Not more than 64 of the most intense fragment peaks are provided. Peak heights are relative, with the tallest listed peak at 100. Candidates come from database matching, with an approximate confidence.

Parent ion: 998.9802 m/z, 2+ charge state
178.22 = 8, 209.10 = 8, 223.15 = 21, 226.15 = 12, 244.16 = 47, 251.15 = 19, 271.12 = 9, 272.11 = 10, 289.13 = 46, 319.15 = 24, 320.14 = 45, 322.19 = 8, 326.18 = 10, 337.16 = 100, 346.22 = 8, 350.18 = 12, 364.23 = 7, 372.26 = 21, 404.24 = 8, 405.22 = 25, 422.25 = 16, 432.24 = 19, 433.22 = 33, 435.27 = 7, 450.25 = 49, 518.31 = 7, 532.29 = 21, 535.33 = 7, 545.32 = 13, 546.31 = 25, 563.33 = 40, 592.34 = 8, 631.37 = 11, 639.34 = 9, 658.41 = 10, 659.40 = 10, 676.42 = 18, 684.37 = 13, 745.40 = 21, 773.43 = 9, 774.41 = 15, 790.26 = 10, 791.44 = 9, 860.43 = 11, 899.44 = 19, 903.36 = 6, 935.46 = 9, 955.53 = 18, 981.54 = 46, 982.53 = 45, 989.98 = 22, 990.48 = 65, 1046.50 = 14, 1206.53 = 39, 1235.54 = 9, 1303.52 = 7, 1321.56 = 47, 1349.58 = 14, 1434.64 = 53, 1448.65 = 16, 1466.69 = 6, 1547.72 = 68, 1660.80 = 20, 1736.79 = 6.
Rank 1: QAHILLDC(cam)GEDNVC(cam)KPK
Match confidence: 99%
Other possibilities: -
Modifications: carbamidomethylation on C8 and carbamidomethylation on C14 | Monoisotopic mass: 1995.9506 Da | Mass error: -2.4 ppm | Intensity explained: 79% | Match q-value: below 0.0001 | Source protein: Integrin alpha-V (ITGAV, P06756) | Organism: Homo sapiens | Measured neutral mass: 1995.946 Da | Residues whose order the peaks leave open: Q1-A2, G9-E10, P16-K17
Peak annotations:
209.10	internal-AH
223.15	internal-HI-CO
226.15	y_2-H2O
244.16	y_2
251.15	internal-HI
289.13	internal-C(cam)K
319.15	b_3-H2O
320.14	b_3-NH3
322.19	internal-AHI
337.16	b_3
364.23	internal-HIL
372.26	y_3
422.25	a_4
432.24	b_4-H2O
433.22	b_4-NH3
435.27	internal-AHIL
450.25	b_4
532.29	y_4
535.33	a_5
545.32	b_5-H2O
546.31	b_5-NH3
563.33	b_5
631.37	y_5
658.41	b_6-H2O
676.42	b_6
745.40	y_6
773.43	b_7-H2O
774.41	b_7-NH3
791.44	b_7
860.43	y_7
899.44	y_15(2+)
989.98	precursor-H2O(2+)
990.48	precursor-NH3(2+)
1046.50	y_9
1206.53	y_10
1235.54	b_11-NH3
1321.56	y_11
1349.58	b_12-NH3
1434.64	y_12
1448.65	b_13-NH3
1547.72	y_13
1660.80	y_14
1736.79	b_15-NH3

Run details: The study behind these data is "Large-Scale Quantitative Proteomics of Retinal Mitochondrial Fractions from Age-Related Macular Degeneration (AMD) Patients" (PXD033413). Sample species: Homo sapiens. Experimental condition: material: retinal pigment epithelium, organelle-enriched fraction; clinical group: early AMD (Minnesota Grading System stage 2). enzyme=trypsin. Spectrometer: Orbitrap Fusion Lumos.